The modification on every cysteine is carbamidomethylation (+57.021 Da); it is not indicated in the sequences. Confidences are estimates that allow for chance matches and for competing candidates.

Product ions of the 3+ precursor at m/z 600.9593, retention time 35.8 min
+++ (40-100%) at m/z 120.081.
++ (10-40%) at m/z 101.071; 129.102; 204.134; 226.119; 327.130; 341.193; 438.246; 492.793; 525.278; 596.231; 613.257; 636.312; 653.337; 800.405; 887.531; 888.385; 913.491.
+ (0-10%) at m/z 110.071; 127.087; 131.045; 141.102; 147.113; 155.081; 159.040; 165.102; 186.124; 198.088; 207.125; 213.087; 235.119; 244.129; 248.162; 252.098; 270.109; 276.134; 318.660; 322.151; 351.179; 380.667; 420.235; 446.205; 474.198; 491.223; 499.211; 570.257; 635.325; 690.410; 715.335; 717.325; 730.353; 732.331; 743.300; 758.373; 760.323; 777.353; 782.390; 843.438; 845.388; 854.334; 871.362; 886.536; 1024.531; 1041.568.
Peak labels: 101.071 is immonium Q, 110.071 is immonium H, 120.081 is immonium F, 129.102 is y(1)-H2O, 131.045 is a(1), 147.113 is y(1), 159.040 is b(1), 186.124 is y(2)-H2O, 204.134 is y(2), 207.125 is int(PH-CO), 213.087 is int(PD), 235.119 is int(PH), 270.109 is b(2)-NH3, 276.134 is int(FQ), 318.660 is y(6)-NH3(2+), 322.151 is int(SPH), 327.130 is int(PDN), 341.193 is y(3), 380.667 is b(6)(2+), 420.235 is y(4)-H2O, 438.246 is y(4), 474.198 is int(PDNF), 499.211 is b(4), 525.278 is y(5), 596.231 is b(5)-NH3, 613.257 is b(5), 635.325 is y(6)-H2O, 636.312 is y(6)-NH3, 653.337 is y(6), 732.331 is a(6), 743.300 is b(6)-NH3, 760.323 is b(6), 782.390 is y(7)-H2O, 800.405 is y(7), 871.362 is b(7)-NH3, 888.385 is b(7), 913.491 is y(8)
Proposed sequence: [+43.0058]-DKPDNFQLFQSPHGK, probability 0.90
Modifications: carbamylation on the N-terminus
Error: -1.7 ppm
Matched intensity: 75%
Bonds covered: 12 of 14
From protein: Serotransferrin (TF, Q29443)
Position in protein: 300-314
Observed mass: 1799.856 Da
Residues the ladder does not order: K2-D4

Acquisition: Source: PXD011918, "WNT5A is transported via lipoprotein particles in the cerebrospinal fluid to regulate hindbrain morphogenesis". Derived from Rattus norvegicus. Proteomic analysis of co-immunoprecipitated proteins identifies partners of tagged WNT5A in conditioned medium of a choroid plexus-derived cell line. The study asks whether WNT5A travels with lipoprotein particles in the cerebrospinal fluid. Only one run is available, so no contrast is supported. Proteolytic enzyme: trypsin. The mass spectrometer was LTQ Orbitrap Elite.